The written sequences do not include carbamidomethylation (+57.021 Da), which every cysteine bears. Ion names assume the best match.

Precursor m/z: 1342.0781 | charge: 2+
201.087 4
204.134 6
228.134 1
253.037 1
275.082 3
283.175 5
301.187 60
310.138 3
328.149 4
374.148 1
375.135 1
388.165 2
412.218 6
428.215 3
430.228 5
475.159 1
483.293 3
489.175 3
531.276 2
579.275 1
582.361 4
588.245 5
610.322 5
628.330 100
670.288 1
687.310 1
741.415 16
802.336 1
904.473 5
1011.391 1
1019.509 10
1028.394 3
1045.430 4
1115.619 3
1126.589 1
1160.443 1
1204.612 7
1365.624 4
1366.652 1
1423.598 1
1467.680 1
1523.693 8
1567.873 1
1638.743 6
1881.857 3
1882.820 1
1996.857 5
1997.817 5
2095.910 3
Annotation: 204.134 [y2 +GK], 301.187 [y3 +P], 430.228 [y4 +E], 531.276 [y5 +T], 628.330 [y6 +P], 741.415 [y7 +L], 904.473 [y8 +Y], 1019.509 [y9 +D], 1365.624 [y12 +CSV], 1523.693 [y14 +GT], 1638.743 [y15 +D], 1996.857 [y18 +DNE], 2095.910 [y19 +V], 201.087 [b2 +AE], 428.215 [b4 +IN], 588.245 [b5 +C], 687.310 [b6 +V], 802.336 [b7 +D], 1045.430 [b9 +NE], 1160.443 [b10 +D], 283.175 [y3-18], 412.218 [y4-18], 610.322 [y6-18], 670.288 [b6-17], 1028.394 [b9-17], 228.134 [int. IN], 275.082 [int. NC], 310.138 [int. PTE-18], 328.149 [int. PTE], 374.148 [int. NCV], 375.135 [int. CVD], 388.165 [int. INC], 489.175 [int. NCVD]
Possible peptides:
#1 AEINCVDNEDGTCSVDYLPTEPGK (very strong, 99%)
Mods: only the fixed ones
Formula: C110H171N29O45S2
Monoisotopic mass: 2682.1425 Da
Matched intensity: 89%
Bonds covered: 16 of 23
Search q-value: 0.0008
Protein: Calponin-homology (CH) domain-containing protein (NEMVEDRAFT_v1g239614, A7RNL3)
Protein's organism: Nematostella vectensis
Observed mass: 2682.142 Da

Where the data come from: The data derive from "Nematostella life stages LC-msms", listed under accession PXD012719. The sample originates from Nematostella vectensis. Peptides were produced with trypsin as the protease. Spectrometer: Q Exactive. The peak lists were processed by MaxQuant, which moves fragments of known charge to their 1+ m/z.